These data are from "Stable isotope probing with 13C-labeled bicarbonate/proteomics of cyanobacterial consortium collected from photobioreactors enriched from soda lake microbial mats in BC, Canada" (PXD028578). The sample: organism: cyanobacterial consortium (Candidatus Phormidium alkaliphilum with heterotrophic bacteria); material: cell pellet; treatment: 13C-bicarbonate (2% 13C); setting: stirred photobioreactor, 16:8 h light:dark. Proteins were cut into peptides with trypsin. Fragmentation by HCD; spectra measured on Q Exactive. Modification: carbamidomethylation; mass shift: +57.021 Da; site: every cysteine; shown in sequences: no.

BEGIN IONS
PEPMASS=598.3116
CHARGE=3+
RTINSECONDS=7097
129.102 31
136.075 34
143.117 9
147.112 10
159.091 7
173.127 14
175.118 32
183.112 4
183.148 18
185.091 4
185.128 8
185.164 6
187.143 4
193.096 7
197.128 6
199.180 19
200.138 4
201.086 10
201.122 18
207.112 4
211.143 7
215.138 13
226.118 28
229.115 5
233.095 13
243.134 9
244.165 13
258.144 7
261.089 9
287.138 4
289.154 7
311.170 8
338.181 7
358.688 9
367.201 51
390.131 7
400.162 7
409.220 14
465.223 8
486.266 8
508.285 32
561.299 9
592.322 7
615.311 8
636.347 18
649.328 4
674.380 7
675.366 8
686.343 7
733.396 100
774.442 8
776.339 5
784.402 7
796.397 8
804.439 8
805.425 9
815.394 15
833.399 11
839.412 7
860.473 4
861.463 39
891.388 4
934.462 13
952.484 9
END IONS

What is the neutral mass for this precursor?
Take the m/z, subtract 1.00728, multiply what remains by 3, and you get 1791.913 Da.

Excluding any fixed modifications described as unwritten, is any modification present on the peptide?
No, nothing to report.

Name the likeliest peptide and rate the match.
EFKVEAEVGAPQVAYR, 99%

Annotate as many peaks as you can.
733.40 → y6
367.20 → y6 2+
861.46 → y8
136.08 → imm Y
508.29 → y4
175.12 → y1
226.12 → internal PQ
636.35 → y5
201.12 → internal VE-CO
815.39 → b7-H2O
409.22 → y3
833.40 → b7
201.09 → internal EA
358.69 → y6-NH3 2+
486.27 → b4-H2O
615.31 → b5-H2O
804.44 → y7
338.18 → y2
686.34 → b6-H2O
229.12 → internal VE

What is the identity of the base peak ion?
That peak, m/z 733.396, is y6: the last 6 residues (PQVAYR), charge 1+.

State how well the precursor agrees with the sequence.
Calculated m/z: 598.3125; error: -1.4 ppm.